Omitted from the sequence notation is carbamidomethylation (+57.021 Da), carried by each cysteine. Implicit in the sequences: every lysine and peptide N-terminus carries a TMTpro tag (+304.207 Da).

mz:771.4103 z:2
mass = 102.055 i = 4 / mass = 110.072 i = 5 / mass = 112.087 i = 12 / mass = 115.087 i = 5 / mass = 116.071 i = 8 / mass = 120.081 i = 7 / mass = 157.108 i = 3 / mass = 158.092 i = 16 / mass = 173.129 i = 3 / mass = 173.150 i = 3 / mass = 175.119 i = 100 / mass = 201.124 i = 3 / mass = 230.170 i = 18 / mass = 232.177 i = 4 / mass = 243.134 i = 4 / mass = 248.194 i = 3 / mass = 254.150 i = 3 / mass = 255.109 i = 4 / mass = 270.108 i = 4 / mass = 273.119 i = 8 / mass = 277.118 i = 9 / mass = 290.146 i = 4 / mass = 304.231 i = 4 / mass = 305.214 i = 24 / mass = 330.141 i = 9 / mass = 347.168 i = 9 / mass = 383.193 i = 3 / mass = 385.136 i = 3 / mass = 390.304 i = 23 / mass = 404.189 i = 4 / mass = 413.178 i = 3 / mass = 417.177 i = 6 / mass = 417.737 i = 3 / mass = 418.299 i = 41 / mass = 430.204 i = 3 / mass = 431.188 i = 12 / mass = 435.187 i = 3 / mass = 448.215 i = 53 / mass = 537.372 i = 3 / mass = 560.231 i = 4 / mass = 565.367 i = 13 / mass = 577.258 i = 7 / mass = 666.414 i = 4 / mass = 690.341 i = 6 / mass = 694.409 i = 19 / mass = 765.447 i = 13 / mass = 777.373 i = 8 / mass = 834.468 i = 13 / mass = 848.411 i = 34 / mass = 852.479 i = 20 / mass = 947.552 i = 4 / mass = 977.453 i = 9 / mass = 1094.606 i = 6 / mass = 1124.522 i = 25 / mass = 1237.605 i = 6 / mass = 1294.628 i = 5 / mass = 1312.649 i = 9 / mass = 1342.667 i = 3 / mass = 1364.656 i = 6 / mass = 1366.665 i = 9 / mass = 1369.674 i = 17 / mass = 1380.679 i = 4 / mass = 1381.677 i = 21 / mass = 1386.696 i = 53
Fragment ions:
y1 +R	175.119
y2 +D	290.146
y3 +G	347.168
y4 +T	448.215
y5 +E	577.258
y6 +I	690.341
y7 +S	777.373
y8 +A	848.411
y9 +E	977.453
y10 +F	1124.522
b1 +L	418.299
b2 +F	565.367
b3 +E	694.409
b4 +A	765.447
b5 +S	852.479
b7 +IE	1094.606
y1-18	157.108
y1-17	158.092
y2-17	273.119
y3-17	330.141
y4-18	430.204
y4-17	431.188
y5-17	560.231
b5-18	834.468
b6-18	947.552
a1	390.304
a2	537.372
a3	666.414
internal SI-28	173.129
internal SI	201.124
internal IE	243.134
internal FE	277.118
internal FEAS	435.187
immonium E	102.055
immonium R-17	112.087
immonium F	120.081
intact tag	305.214
Matches:
1. LFEASIETGDR, probability 99%
Mods: only the fixed ones; Molecular formula: C61[13C]7H109N15[15N]2O23; Precursor mass error: +0.2 ppm; From protein: Cytosol aminopeptidase (LAP3, P28838); Protein positions: 418-428; Protein's organism: Homo sapiens; Neutral mass: 1540.806 Da; Residues whose order the peaks leave open: none

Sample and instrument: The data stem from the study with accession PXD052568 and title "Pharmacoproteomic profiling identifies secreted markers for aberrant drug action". Material from Homo sapiens was analysed. Digestion of the proteins employed trypsin.